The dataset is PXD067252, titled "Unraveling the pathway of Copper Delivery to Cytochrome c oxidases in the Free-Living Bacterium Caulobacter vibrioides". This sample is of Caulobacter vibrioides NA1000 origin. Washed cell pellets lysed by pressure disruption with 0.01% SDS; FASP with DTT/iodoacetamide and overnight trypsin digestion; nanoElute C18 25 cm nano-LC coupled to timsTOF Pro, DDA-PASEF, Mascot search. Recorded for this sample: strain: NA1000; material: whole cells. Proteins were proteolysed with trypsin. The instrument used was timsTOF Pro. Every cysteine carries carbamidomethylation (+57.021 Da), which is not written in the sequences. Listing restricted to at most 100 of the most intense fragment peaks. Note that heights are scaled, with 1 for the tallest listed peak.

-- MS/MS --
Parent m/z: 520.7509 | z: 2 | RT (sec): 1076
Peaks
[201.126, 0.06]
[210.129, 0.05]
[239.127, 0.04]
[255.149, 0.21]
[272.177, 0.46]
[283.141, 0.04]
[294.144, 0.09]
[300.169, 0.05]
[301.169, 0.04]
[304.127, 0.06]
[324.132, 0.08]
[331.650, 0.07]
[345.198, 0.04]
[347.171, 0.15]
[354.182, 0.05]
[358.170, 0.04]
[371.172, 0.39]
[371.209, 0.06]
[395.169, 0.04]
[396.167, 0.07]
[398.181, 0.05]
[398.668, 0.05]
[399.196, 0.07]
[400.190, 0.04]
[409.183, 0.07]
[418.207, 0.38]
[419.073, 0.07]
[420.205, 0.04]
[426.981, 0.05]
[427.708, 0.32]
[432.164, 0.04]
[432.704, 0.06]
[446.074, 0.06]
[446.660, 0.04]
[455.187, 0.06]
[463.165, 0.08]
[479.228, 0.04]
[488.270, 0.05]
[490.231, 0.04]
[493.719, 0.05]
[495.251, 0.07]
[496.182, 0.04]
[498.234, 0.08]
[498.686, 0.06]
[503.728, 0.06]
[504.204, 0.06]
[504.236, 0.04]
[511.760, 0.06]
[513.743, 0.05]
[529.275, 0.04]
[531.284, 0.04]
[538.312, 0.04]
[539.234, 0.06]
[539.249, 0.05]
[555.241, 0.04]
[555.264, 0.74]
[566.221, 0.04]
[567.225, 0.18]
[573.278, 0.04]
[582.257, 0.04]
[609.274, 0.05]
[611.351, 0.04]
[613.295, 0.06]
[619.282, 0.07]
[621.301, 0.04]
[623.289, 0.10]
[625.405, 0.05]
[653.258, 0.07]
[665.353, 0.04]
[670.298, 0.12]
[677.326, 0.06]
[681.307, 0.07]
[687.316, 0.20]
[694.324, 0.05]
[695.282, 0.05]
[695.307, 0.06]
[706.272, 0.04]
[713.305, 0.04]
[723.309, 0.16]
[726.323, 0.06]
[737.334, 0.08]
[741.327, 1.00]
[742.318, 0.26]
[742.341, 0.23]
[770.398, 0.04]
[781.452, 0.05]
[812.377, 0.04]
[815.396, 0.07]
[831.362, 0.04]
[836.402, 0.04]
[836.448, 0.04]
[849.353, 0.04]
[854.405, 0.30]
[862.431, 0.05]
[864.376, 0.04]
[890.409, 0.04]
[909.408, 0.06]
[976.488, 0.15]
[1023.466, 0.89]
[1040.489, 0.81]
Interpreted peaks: 347.17: y3; 418.21: y4; 555.26: y5; 670.30: y6; 741.33: y7; 371.17: y7^2+; 854.41: y8; 427.71: y8^2+; 300.17: b2; 371.21: b3; 623.29: b5; 694.32: b6; 400.19: y4-H2O; 653.26: y6-NH3; 723.31: y7-H2O; 836.40: y8-H2O; 272.18: a2; 1040.49: prec; 324.13: internal ADH; 395.17: internal ADHA
Peptide: WIADHAGDR, probability 99%
Calculated monoisotopic mass: 1039.4835 Da
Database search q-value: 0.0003
Organism: Caulobacter vibrioides
Residues the ladder does not order: G7-R9